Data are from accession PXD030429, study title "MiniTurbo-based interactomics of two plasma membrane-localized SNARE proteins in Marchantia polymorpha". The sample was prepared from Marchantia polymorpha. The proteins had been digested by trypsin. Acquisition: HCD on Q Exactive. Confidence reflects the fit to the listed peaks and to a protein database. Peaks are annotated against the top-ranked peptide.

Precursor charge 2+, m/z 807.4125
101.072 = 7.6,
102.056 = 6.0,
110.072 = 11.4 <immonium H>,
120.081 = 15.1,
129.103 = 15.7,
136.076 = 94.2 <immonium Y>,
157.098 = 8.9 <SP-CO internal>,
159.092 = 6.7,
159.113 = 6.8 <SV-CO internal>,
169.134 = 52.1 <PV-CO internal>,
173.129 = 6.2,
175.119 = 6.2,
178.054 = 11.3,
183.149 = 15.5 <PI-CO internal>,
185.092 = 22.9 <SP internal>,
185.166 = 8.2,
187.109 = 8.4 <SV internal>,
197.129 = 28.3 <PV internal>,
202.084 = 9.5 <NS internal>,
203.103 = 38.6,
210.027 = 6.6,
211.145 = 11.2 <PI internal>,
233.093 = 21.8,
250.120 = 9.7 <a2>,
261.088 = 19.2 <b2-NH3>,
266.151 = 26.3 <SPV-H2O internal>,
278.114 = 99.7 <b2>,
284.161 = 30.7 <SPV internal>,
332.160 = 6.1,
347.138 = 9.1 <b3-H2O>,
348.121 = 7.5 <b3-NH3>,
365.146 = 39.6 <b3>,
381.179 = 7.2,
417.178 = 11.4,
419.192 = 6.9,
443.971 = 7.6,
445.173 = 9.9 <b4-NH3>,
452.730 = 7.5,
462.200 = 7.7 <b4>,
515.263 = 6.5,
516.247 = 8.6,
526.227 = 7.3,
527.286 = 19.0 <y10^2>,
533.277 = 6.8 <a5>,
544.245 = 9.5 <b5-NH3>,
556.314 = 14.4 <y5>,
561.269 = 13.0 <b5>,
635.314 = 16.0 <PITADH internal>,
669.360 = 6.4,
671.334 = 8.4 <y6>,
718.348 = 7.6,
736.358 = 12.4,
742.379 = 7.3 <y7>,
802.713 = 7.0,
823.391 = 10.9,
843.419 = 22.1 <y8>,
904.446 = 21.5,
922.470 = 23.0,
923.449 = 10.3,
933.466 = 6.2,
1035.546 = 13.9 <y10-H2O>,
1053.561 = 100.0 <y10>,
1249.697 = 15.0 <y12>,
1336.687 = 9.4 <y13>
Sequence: YNSPVPITADHTSVL (confidence 99%)
Modified residues: none; Molecular formula: C72H112N18O24; Calculated mass: 1612.8097 Da; Precursor mass error: +0.5 ppm; Explained intensity: 71%; Backbone bonds with an ion: 8 of 14; Peptide ends: one end was not made by the enzyme